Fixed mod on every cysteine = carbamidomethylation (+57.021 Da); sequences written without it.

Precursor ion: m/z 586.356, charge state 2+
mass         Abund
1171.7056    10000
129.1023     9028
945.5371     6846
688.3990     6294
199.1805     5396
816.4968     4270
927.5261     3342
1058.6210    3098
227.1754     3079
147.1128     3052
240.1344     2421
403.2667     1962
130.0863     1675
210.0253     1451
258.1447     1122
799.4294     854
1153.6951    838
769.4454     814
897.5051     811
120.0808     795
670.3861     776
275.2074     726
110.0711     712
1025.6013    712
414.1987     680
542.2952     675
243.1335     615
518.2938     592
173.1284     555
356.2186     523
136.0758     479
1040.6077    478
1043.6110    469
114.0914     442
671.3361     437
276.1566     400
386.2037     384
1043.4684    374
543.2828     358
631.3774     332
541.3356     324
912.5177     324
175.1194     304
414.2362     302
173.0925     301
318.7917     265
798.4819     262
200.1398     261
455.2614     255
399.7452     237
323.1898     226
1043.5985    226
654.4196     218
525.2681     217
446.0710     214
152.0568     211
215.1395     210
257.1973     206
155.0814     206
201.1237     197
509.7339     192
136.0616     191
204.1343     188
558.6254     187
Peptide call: unidentified
Observed mass: 1170.697 Da

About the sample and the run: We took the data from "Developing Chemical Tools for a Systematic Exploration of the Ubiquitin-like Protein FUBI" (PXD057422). The sample comes from Homo sapiens. Recorded for this sample: strain: HEK293T; material: cell lysate pulldown; extract: neutravidin affinity pulldown. The digest was prepared with trypsin. Mass spectrometer: Orbitrap Exploris 480. These are deconvoluted peaks, so an ion of higher charge, the precursor included, can appear at its 1+ m/z.